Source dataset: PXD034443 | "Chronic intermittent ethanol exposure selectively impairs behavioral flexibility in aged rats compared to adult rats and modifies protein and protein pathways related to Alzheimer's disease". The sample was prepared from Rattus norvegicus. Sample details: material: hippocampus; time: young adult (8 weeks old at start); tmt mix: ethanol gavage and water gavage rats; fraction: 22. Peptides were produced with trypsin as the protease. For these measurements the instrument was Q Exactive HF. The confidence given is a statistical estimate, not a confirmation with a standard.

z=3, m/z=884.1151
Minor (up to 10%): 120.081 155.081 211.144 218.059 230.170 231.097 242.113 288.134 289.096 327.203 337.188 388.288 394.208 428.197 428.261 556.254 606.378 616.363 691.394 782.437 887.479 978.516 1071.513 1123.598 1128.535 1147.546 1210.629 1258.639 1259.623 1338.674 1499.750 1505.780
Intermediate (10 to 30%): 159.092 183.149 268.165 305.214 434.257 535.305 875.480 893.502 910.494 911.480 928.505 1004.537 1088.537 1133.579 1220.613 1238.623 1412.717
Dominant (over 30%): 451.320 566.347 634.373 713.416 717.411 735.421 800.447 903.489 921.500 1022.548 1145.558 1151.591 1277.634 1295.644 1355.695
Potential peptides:
1) (tmtpro)-ETVTWTESGPLGC(cam)QSFDK(tmtpro) 99%
PTMs: a TMTpro tag on the N-terminus, carbamidomethylation on C13 and a TMTpro tag on K18
Theoretical neutral mass: 2649.3242 Da
Matched intensity: 93%
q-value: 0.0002
Order not fixed by the main ion series: none
Marked peaks:
imm(F): 120.081
int. GP: 155.081
imm(W): 159.092
int. PL-CO: 183.149
int. PL: 211.144
int. GC(cam): 218.059
int. TE: 231.097
int. SGP: 242.113
int. GPL: 268.165
int. TW: 288.134
int. C(cam)Q: 289.096
whole tag: 305.214
int. PLGC(cam): 428.197
b1: 434.257
y1: 451.320
b2: 535.305
int. PLGC(cam)Q: 556.254
y2: 566.347
a3: 606.378
b3-H2O: 616.363
b3: 634.373
y3: 713.416
b4-H2O: 717.411
b4: 735.421
y4-H2O: 782.437
y4: 800.447
a5: 893.502
b5-H2O: 903.489
y5-H2O: 910.494
y5-NH3: 911.480
b5: 921.500
y5: 928.505
b6-H2O: 1004.537
b6: 1022.548
y6-NH3: 1071.513
y6: 1088.537
a7: 1123.598
y7-NH3: 1128.535
b7-H2O: 1133.579
y7: 1145.558
b7: 1151.591
a8: 1210.629
b8-H2O: 1220.613
b8: 1238.623
y8: 1258.639
b9-H2O: 1277.634
b9: 1295.644
y9-NH3: 1338.674
y9: 1355.695
y10: 1412.717
y11: 1499.750
b11: 1505.780